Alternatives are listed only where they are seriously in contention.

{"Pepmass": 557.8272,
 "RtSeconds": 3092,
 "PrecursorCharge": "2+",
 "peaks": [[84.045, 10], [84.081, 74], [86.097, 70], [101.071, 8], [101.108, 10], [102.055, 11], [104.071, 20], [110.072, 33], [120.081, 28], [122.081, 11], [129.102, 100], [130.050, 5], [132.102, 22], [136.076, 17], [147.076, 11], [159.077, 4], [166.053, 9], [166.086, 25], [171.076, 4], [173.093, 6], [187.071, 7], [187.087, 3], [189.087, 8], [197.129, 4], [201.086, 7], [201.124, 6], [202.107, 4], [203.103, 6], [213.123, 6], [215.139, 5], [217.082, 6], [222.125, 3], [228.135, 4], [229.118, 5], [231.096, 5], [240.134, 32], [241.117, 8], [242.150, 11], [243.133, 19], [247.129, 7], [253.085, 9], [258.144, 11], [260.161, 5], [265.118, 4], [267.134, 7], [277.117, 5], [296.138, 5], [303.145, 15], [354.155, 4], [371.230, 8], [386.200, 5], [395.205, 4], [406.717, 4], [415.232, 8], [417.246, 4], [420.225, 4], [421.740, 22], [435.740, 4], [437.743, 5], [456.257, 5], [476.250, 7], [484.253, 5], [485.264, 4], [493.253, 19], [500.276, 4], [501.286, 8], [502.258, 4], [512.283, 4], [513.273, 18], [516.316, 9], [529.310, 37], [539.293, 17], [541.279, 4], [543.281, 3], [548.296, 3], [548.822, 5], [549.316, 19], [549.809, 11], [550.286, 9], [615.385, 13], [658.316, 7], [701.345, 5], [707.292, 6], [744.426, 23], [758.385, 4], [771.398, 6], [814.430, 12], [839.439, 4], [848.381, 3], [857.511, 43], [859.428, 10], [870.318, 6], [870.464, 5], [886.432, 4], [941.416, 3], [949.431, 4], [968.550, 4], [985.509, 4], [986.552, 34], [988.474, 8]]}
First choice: KELEVKQQL
Certainty: 0.99
Elemental formula: C49H87N13O16
Calculated mass: 1113.6394 Da
Matched intensity: 39%
Cleavages seen: 7 of 8
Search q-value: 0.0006
Source protein: Ankyrin repeat domain-containing protein 30A (ANKRD30A, Q9BXX3)
Position in protein: 1061-1069
Precursor neutral mass: 1113.640 Da
Residues the ladder does not order: K6-Q7
Identified fragments: 84.045 (E-H2O immonium); 84.081 (K-NH3 immonium); 86.097 (L/I immonium); 101.071 (Q immonium); 101.108 (a1); 102.055 (E immonium); 132.102 (y1); 240.134 (b2-H2O); 241.117 (b2-NH3); 242.150 (y2-H2O); 243.133 (y2-NH3); 258.144 (b2); 260.161 (y2); 371.230 (b3); 485.264 (y8-NH3++); 500.276 (b4); 516.316 (y4); 548.822 (precursor-H2O++); 549.316 (precursor-NH3++); 615.385 (y5); 744.426 (y6); 857.511 (y7); 968.550 (y8-H2O); 986.552 (y8)

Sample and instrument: The sample under study is from Homo sapiens. Conditions of this sample: strain: HMy2.C1R transfected with HLA-B*40:02; material: B lymphoblastoid cells; extract: HLA class I-bound peptides (W6/32 immunoaffinity, acid elution). No protease step here; the peptides were measured undigested. Data were collected with HCD fragmentation on Q Exactive.